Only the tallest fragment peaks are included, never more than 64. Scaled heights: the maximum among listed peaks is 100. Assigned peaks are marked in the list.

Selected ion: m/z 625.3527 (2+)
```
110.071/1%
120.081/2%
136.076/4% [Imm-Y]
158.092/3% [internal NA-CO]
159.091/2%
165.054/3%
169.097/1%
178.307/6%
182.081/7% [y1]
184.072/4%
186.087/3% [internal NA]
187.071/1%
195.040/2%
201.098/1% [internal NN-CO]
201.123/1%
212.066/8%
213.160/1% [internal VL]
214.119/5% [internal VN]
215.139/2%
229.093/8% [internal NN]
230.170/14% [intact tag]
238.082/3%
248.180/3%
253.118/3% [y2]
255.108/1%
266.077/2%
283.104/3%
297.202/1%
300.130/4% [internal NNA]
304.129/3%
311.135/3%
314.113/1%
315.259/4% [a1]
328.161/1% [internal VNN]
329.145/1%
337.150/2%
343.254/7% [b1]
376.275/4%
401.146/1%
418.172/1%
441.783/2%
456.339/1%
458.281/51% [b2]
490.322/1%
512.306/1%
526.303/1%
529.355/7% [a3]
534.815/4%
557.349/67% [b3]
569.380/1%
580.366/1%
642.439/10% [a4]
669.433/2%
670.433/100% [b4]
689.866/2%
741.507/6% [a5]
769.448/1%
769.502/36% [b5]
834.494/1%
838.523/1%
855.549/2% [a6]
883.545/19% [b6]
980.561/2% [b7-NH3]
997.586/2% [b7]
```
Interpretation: (tmt)-LDVLVNNAY
Probability: 99%
Lower-ranked matches: none
Mods: a TMT 6/10/11-plex tag on the N-terminus | Chemical formula: C54[13C]4H93N12[15N]O17 | Calculated mass: 1248.6917 Da | Cleavages seen: 8 of 8 | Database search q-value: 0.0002 | Species: Mus musculus | Termini: one end was not made by the enzyme | Order not fixed by the main ion series: none

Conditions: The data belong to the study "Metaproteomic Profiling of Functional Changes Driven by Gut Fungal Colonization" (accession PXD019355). Sample organism: Mus musculus. The sample: material: jejunal tissue. Proteolytic enzyme: trypsin. For these measurements the instrument was Orbitrap Fusion Lumos and fragmentation was done by HCD.